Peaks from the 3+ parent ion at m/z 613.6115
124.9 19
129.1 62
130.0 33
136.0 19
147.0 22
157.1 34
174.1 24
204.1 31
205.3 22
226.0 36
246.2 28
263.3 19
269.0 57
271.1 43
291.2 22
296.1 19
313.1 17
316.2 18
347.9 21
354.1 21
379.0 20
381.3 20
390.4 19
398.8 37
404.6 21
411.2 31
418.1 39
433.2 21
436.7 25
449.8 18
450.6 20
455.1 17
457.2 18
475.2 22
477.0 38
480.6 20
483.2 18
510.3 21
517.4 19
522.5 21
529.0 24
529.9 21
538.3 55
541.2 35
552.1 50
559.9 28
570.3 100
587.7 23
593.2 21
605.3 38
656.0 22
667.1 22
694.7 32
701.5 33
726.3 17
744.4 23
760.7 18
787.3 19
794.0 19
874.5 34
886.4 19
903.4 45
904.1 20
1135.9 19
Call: RNPSDMSDESDKSVSGK (prob. 99%)
Modified residues: none
Molecular formula: C71H119N23O32S
Intensity explained: 28%
Bonds covered: 11 of 16
Order taken from the database: R1-N2, P3-S4, S7-D8, S10-D11, K12-S13
Labelled peaks: y1+ 147.0, y2+ 204.1, y3+ 291.2, y4+ 390.4, y6+ 605.3, y8++ 404.6, y9+++ 313.1, b2+ 271.1, b2++ 136.0, b4+ 455.1, b5+ 570.3, b6+ 701.5, b8+ 903.4, a1+ or y1-H2O+ 129.1

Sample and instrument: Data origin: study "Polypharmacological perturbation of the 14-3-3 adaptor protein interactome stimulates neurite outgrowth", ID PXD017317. Organism of origin: Rattus norvegicus. The peptides result from digestion with trypsin. The instrument used was Orbitrap Fusion. MS2 resolution: low (0.5 m/z tolerance).